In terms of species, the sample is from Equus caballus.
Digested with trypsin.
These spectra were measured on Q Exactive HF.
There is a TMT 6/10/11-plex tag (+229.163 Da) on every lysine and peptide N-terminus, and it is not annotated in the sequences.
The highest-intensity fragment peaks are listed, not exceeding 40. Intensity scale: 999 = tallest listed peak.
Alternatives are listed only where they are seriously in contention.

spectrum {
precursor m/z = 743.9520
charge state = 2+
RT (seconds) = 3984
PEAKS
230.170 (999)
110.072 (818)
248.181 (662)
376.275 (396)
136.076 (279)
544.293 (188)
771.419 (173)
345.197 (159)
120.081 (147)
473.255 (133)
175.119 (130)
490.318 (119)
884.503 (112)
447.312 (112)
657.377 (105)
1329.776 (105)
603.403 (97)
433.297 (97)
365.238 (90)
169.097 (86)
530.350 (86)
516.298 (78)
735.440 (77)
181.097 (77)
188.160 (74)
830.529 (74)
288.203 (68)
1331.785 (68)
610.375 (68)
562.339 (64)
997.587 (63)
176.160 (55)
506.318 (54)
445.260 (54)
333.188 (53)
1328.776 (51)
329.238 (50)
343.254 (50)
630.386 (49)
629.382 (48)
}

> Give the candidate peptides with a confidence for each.
DQALNLLNK 99%

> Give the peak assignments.
230.17 = cleaved tag | 376.28 = y1 | 544.29 = b3 | 771.42 = b5 | 345.20 = b1 | 473.26 = b2 | 490.32 = y2 | 884.50 = b6 | 657.38 = b4 | 603.40 = y3 | 516.30 = a3 | 735.44 = parent-NH3^2 | 830.53 = y5 | 997.59 = b7 | 445.26 = a2 | 629.38 = a4

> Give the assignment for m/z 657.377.
The peak at m/z 657.377 is the ion b4, which here means the first 4 residues (DQAL), charge 1+.

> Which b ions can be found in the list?
b1, b2, b3, b4, b5, b6 and b7.

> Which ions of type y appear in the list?
y1, y2, y3 and y5.